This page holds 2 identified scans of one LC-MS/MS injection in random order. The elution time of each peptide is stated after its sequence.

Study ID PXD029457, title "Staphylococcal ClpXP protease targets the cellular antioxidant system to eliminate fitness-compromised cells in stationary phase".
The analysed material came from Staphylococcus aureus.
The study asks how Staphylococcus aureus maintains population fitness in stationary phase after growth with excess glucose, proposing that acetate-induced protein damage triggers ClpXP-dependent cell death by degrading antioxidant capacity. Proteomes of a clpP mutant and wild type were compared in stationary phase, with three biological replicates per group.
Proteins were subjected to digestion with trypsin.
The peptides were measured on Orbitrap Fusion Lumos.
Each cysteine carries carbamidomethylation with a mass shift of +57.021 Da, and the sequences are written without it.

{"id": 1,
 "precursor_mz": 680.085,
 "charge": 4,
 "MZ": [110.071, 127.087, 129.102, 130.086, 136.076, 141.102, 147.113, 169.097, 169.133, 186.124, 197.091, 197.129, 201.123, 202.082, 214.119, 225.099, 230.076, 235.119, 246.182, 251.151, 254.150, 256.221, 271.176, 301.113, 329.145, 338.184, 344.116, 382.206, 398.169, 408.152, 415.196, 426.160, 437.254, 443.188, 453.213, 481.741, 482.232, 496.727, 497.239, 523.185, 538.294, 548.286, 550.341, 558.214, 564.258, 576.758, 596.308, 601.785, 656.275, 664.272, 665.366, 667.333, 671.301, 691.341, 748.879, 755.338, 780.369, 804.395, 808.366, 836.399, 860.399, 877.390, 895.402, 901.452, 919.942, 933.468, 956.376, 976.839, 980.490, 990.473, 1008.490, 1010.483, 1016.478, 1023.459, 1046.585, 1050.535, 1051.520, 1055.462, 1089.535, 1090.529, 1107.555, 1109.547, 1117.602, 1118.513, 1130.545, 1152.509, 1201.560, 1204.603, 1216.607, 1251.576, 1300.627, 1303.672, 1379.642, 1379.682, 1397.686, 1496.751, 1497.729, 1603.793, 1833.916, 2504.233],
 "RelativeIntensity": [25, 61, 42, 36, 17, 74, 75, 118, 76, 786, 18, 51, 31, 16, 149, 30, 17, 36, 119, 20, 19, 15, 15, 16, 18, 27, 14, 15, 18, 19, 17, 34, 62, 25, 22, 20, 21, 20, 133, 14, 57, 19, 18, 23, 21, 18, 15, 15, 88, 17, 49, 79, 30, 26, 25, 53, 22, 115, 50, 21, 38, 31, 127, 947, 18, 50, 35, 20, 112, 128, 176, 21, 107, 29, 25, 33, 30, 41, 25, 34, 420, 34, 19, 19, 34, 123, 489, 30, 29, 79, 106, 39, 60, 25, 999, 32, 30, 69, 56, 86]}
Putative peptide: NVGGDNVDIHSIVPVGQDPHEYEVK
Confidence: high, 99%
Peak annotations:
147.113	y1
246.182	y2
538.294	y4
667.333	y5
804.395	y6
901.452	y7
1016.478	y8
1201.560	y10
1300.627	y11
1397.686	y12
1496.751	y13
748.879	y13²⁺
1833.916	y16
2504.233	y23
214.119	b2
443.188	b5
1090.529	b21²⁺
129.102	y1-H2O
130.086	y1-NH3
564.258	y9-NH3²⁺
1379.682	y12-H2O
197.091	b2-NH3
426.160	b5-NH3
186.124	a2
415.196	a5
169.133	int(VP-CO)
197.129	int(VP)
201.123	int(SI)
225.099	int(HS)
235.119	int(PH)
251.151	int(IH)
254.150	int(PVG)
338.184	int(IHS)
398.169	int(GQDP)
437.254	int(HSIV)
453.213	int(DIHS)
497.239	int(PVGQD)
656.275	int(PHEYE)
755.338	int(PHEYEV)
110.071	H immonium
136.076	Y immonium
Elution time: 60.5 minutes

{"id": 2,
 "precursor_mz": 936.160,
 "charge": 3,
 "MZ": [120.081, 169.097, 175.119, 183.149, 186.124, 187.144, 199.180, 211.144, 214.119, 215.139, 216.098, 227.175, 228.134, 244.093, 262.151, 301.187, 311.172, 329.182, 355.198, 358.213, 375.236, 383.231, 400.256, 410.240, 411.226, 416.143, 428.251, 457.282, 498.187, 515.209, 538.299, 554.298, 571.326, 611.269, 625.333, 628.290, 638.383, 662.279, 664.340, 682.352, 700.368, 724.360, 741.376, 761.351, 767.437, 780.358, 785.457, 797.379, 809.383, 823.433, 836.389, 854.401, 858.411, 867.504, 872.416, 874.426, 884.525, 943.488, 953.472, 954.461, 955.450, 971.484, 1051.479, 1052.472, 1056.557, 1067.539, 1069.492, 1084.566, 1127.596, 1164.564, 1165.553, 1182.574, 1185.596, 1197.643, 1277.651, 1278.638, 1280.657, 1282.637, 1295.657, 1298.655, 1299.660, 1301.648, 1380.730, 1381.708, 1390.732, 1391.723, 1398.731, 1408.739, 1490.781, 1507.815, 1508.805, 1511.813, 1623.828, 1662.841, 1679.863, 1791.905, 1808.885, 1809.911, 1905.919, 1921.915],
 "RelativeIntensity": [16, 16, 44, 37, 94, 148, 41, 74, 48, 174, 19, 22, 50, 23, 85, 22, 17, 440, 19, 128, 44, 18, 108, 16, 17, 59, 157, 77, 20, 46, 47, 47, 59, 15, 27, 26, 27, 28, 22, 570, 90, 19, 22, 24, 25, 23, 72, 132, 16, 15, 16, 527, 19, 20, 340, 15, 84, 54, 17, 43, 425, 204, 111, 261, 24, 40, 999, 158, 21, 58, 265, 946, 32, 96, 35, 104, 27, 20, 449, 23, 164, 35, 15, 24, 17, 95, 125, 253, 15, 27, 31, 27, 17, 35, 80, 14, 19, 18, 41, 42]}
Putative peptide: TLNVPLFVNEGDVLIINTGDGSYISR
Confidence: high, 99%
Peak annotations:
175.119	y1
262.151	y2
375.236	y3
538.299	y4
625.333	y5
682.352	y6
797.379	y7
854.401	y8
955.450	y9
1069.492	y10
1182.574	y11
1295.657	y12
1408.739	y13
1507.815	y14
1679.863	y16
215.139	b2
329.182	b3
428.251	b4
638.383	b6
785.457	b7
884.525	b8
1299.660	b12
1398.731	b13
1511.813	b14
358.213	y3-NH3
664.340	y6-H2O
780.358	y7-NH3
836.389	y8-H2O
1051.479	y10-H2O
1052.472	y10-NH3
1164.564	y11-H2O
1165.553	y11-NH3
1277.651	y12-H2O
1278.638	y12-NH3
1390.732	y13-H2O
1391.723	y13-NH3
1490.781	y14-NH3
1662.841	y16-NH3
1905.919	y18-NH3
953.472	y18-NH3²⁺
311.172	b3-H2O
410.240	b4-H2O
411.226	b4-NH3
867.504	b8-NH3
1282.637	b12-NH3
1381.708	b13-NH3
187.144	a2
301.187	a3
400.256	a4
183.149	int(PL-CO)
186.124	int(NV-CO)
199.180	int(LI-CO)
211.144	int(PL)
214.119	int(NV)
216.098	int(NT)
227.175	int(LI)
228.134	int(LN)
244.093	int(NE)
416.143	int(NEGD)
457.282	int(VPLF)
571.326	int(PLFVN)
700.368	int(PLFVNE)
120.081	F immonium
Elution time: 126.3 minutes